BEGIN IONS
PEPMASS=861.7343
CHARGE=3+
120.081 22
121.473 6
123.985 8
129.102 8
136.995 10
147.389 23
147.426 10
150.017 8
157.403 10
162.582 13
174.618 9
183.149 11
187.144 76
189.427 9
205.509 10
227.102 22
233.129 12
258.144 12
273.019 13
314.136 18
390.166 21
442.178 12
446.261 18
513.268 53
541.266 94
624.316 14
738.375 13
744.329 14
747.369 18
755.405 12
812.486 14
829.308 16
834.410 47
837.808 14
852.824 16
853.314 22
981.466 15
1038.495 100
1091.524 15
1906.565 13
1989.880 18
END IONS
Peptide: TLPESGGLPYESEGQGFSWDAVEK (prob. 90%)
PTMs: none | Monoisotopic mass: 2582.1813 Da | Mass error: -0.1 ppm | Matched intensity: 53% | Cleavages seen: 6 of 23 | Organism: Trichoplusia ni
Explained peaks: 120.081 [Imm-F], 129.102 [y(1)-H2O], 187.144 [a(2)], 258.144 [y(2)-H2O], 314.136 [PES internal], 390.166 [PYE internal], 446.261 [y(4)], 541.266 [PESGGL internal], 747.369 [y(6)], 755.405 [b(8)], 834.410 [y(7)], 981.466 [y(8)], 1038.495 [y(9)]

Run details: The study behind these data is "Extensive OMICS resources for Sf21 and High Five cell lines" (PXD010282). The study covers Spodoptera frugiperda and Trichoplusia ni. Sample conditions: strain: High Five; material: cells; extract: tryptic peptides, high pH reversed-phase prefractionated; method: MaxQuant Andromeda peak list, HCD FTMS. Proteins were proteolysed with trypsin. Note that fragments of known charge are reported as if singly charged.